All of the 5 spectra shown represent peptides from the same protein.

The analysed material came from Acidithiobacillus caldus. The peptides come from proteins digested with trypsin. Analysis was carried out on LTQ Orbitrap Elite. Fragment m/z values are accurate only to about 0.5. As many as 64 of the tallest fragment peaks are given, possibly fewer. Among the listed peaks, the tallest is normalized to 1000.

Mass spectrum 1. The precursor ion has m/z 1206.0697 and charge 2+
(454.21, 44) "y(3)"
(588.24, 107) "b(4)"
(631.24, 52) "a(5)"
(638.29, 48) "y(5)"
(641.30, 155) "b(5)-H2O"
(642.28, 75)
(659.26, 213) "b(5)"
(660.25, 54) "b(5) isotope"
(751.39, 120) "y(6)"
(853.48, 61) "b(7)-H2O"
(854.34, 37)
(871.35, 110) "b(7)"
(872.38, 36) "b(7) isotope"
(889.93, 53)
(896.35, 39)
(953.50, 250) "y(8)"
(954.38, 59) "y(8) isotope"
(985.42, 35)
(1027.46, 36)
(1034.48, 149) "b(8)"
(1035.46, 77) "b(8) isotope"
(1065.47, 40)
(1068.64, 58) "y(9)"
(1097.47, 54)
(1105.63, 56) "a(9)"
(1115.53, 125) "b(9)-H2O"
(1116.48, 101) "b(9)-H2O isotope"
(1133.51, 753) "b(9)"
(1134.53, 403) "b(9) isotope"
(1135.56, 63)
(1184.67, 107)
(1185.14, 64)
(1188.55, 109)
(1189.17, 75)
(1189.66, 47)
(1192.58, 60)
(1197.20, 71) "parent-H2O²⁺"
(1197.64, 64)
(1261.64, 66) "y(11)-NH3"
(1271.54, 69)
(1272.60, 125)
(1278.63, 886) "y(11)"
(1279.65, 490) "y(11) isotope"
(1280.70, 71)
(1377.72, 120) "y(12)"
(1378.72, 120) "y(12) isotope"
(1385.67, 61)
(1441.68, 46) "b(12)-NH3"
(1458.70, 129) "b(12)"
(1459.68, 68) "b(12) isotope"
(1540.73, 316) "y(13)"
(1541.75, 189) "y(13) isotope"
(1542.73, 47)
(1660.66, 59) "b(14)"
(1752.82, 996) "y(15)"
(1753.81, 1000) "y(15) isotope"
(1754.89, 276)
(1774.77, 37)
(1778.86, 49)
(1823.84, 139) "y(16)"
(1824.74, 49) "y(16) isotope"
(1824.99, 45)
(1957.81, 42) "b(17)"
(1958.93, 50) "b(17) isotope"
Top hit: HTYWAPDYVPLDSDILAC(+57.02)FK, probability 99%

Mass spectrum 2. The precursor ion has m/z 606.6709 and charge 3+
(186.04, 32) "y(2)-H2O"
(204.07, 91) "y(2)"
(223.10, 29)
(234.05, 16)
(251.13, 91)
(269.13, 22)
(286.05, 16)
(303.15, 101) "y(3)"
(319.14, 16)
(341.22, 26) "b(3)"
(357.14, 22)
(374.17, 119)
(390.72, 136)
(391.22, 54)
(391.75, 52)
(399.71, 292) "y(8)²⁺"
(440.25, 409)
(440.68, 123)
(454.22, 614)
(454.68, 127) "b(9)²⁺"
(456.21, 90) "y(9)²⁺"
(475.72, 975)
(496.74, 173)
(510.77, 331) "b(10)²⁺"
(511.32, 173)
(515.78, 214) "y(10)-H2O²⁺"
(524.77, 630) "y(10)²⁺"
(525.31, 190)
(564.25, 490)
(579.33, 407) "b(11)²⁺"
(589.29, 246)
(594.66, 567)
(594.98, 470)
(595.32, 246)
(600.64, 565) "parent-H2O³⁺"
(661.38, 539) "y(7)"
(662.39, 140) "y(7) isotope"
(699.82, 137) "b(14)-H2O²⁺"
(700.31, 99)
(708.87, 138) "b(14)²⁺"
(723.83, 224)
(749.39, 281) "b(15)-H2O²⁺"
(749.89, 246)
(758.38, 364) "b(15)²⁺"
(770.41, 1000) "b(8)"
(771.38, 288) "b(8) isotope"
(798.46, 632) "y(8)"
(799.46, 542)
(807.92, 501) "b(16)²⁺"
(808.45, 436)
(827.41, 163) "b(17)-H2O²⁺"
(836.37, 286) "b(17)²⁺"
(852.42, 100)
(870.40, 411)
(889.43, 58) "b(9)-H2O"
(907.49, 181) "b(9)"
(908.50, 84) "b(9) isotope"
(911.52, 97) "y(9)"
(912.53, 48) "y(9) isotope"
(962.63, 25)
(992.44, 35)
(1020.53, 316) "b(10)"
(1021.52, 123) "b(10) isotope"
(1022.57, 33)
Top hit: ALRLSGGDHLHTGTVVGK, probability 99%

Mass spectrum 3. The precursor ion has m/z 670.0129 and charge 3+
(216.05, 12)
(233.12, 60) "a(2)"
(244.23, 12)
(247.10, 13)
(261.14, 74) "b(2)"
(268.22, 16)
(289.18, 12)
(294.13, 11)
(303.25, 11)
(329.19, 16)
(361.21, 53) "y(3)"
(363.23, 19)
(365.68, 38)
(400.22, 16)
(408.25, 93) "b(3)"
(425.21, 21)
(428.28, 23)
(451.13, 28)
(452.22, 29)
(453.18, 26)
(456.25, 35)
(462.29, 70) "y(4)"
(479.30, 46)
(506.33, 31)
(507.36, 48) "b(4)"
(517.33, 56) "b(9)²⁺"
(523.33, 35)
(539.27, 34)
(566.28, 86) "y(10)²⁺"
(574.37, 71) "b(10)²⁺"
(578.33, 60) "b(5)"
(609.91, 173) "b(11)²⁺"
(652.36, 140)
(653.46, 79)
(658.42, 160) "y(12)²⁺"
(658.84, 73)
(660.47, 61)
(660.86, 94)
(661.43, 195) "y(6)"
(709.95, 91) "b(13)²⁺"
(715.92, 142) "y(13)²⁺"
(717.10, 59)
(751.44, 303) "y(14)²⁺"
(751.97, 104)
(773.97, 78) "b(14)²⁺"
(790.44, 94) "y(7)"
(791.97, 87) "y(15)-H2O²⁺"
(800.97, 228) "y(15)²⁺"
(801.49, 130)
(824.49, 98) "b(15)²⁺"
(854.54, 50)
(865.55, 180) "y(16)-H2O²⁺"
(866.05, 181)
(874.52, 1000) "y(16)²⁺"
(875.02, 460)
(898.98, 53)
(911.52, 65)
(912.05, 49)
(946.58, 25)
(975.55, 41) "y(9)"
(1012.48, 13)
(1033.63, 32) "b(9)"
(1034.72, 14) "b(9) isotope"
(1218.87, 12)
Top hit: FLFVADAIRNAEAQTGER, probability 99%

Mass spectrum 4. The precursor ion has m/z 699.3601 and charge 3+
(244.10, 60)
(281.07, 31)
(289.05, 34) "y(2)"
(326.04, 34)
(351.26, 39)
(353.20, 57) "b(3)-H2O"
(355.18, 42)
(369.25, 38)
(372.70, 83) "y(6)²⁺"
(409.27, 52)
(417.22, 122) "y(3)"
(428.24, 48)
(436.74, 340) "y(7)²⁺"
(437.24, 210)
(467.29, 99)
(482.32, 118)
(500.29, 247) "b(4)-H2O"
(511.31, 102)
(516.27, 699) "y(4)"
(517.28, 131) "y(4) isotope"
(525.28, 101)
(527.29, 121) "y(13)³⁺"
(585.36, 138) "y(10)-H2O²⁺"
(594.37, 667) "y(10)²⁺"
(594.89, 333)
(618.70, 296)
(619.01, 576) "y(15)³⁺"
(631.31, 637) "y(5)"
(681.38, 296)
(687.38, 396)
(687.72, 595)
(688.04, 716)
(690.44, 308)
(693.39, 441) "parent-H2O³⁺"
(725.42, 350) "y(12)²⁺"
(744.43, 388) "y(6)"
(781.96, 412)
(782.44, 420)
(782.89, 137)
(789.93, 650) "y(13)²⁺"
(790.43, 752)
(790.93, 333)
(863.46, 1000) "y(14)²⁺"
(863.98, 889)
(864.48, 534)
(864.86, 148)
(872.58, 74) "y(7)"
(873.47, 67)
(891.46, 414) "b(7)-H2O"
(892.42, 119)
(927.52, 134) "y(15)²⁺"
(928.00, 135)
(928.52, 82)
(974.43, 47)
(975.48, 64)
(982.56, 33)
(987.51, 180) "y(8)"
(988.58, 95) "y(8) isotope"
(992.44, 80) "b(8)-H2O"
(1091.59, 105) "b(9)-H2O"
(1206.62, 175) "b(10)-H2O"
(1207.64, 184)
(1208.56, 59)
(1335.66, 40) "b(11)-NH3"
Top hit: EIKFEFDTVDKLDVQNR, probability 99%

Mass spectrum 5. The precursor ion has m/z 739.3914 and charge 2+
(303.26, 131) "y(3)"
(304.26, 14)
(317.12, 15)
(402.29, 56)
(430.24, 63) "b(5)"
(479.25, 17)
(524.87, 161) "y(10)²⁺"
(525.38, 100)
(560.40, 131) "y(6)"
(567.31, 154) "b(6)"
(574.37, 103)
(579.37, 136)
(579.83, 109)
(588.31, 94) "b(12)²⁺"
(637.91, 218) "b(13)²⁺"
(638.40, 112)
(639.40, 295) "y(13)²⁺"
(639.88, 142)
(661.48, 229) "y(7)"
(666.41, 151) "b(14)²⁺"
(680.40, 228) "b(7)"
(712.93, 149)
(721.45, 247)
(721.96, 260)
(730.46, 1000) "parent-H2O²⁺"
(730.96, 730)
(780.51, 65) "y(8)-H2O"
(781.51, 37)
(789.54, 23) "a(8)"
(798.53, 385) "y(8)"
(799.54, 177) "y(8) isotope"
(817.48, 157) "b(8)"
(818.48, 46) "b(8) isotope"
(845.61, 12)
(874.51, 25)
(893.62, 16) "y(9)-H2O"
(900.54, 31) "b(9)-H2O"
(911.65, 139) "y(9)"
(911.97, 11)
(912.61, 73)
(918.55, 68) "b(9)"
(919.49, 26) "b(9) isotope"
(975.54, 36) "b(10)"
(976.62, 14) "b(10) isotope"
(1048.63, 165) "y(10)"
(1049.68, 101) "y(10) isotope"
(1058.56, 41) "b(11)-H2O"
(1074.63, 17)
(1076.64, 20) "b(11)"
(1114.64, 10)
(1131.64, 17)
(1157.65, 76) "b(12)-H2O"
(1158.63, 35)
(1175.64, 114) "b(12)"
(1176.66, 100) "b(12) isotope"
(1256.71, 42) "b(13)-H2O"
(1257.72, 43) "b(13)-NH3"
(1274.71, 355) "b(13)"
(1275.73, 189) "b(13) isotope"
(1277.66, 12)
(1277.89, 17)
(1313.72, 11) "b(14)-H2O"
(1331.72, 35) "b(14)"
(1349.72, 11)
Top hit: LSGGDHLHTGTVVGK, probability 99%

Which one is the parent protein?
Ribulose bisphosphate carboxylase large chain (cbbL, A0A1E7YS71).

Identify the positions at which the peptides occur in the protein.
HTYWAPDYVPLDSDILACFK (14-33), FLFVADAIRNAEAQTGER (210-227), ALRLSGGDHLHTGTVVGK (309-326), LSGGDHLHTGTVVGK (312-326), EIKFEFDTVDKLDVQNR (456-472).

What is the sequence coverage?
Covered residues: 73/472 (15%).